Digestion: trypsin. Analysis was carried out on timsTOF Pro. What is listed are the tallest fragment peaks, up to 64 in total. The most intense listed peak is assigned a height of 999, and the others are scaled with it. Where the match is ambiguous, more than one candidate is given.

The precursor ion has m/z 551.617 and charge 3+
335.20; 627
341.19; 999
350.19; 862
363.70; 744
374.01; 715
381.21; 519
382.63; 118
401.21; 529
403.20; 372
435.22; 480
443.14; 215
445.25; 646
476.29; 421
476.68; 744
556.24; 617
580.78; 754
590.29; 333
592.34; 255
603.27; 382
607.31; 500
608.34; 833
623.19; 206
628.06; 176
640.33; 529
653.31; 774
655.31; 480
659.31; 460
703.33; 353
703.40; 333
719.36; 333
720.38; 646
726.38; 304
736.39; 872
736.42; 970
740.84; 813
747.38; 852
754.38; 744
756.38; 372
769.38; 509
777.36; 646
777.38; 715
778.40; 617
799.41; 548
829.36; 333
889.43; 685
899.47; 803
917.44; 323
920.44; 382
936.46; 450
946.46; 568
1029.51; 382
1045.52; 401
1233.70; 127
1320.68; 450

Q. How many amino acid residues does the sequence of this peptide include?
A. Length: 13 residues.

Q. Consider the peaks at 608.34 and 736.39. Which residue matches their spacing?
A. The interval measures 128.05 and matches glutamine (Q), residue mass 128.06.

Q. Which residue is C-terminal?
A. Lysine (K).

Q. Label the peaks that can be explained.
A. 736.39: y6+; 608.34: y5+; 899.47: y7+; 754.38: b6+; 777.38: y12++; 381.21: y3+; 607.31: b5+; 476.29: y4-H2O+; 1045.52: b8+; 1029.51: y8-NH3+; 590.29: b5-NH3+; 719.36: y6-NH3+; 917.44: b7+

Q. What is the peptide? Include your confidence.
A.
- VDKTYFYQNIFSK [99%]

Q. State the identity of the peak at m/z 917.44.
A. Peak at m/z 917.44, assigned b7+: the first 7 residues (VDKTYFY), charge 1+.

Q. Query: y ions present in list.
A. y3, y5, y6, y7 and y12.